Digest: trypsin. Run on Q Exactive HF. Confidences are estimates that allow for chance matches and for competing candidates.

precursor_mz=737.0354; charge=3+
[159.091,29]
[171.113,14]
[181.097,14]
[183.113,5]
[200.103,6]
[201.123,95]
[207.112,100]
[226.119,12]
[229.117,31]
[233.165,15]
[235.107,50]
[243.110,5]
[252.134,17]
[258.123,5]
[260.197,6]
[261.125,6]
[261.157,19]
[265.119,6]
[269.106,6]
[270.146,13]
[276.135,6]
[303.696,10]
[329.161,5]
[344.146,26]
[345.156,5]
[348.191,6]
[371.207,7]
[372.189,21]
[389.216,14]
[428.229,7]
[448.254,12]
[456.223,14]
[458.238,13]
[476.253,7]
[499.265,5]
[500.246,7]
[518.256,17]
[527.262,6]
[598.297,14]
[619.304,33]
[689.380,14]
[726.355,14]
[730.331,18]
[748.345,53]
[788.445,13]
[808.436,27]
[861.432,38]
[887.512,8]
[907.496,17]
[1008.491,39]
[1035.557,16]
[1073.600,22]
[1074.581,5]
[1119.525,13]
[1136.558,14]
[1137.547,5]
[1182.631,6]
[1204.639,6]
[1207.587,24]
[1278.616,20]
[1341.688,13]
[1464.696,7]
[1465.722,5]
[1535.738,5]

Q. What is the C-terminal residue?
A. It is lysine (K).

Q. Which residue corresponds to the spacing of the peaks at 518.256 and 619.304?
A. Difference 101.048, in line with threonine (T) (residue mass 101.048).

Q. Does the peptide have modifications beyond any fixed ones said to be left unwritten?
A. No reportable modification.

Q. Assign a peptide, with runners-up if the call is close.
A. SFLGAPTAWAAQFIETEQNK (very high, 99%)

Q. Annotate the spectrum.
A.
- a2, 207.112
- y6, 748.345
- b2, 235.107
- y8, 1008.491
- y7, 861.432
- y5, 619.304
- Imm-W, 159.091
- y10, 1207.587
- y3-NH3, 372.189
- y11, 1278.616
- y2, 261.157
- y6-H2O, 730.331
- y4, 518.256
- internal-APT-H2O, 252.134
- y3, 389.216
- internal-LG, 171.113
- internal-PTAW, 456.223
- y9, 1136.558
- internal-PTAWAA, 598.297
- internal-APT, 270.146
- y9-NH3, 1119.525
- b5-H2O, 458.238
- internal-GAP, 226.119
- a5, 448.254
- b5, 476.253
- y12, 1464.696
- y4-H2O, 500.246
- internal-PTAWA, 527.262
- b3, 348.191
- internal-QF, 276.135
- internal-AQ, 200.103
- y13, 1535.738
- internal-AW, 258.123
- internal-QN, 243.110
- internal-AWA, 329.161
Probable co-eluting peptide: DLDIENGIHMWVVSDNLLK, charge 3, m/z 737.71; its peaks: b2 229.117, y2 260.197, b3 344.146, y6 689.380, y7 788.445, y8 887.512, y9 1073.600, y10 1204.639, y11 1341.688